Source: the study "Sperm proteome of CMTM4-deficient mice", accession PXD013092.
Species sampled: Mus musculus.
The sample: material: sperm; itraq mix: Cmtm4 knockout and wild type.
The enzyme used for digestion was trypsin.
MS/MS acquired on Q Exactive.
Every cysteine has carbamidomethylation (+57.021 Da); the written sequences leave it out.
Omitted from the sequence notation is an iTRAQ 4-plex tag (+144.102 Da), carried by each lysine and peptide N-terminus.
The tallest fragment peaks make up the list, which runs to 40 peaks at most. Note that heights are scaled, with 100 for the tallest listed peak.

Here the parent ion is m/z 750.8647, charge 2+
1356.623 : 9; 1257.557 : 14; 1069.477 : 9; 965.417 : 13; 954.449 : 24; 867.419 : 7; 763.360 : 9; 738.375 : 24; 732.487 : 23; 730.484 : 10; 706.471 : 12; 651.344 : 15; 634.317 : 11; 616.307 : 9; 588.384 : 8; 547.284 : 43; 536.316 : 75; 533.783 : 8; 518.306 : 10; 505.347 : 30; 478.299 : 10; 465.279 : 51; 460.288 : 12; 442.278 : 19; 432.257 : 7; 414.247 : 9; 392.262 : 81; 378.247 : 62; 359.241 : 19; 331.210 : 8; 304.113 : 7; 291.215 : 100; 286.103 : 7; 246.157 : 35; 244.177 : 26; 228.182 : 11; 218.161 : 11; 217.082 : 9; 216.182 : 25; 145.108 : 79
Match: VSTDSESDASSK
ID confidence: confident, 99%
Alternative assignments: -
Modified residues: only the fixed ones
Theoretical neutral mass: 1499.7195 Da
Source protein: Cylicin-1 (Cylc1, A0A1B0GR13)
Species: Mus musculus
Termini: one end was not made by the enzyme
Stretches of unproven order: none
Fragment annotation:
145.108,tag ion
216.182,a1
217.082,int(TD)
244.177,b1
286.103,int(STD-H2O)
291.215,y1
304.113,int(STD)
331.210,b2
378.247,y2
414.247,b3-H2O
432.257,b3
465.279,y3
518.306,y4-H2O
536.316,y4
547.284,b4
616.307,b5-H2O
634.317,b5
651.344,y5
738.375,y6
763.360,b6
867.419,y7
954.449,y8
965.417,b8
1069.477,y9
1257.557,y11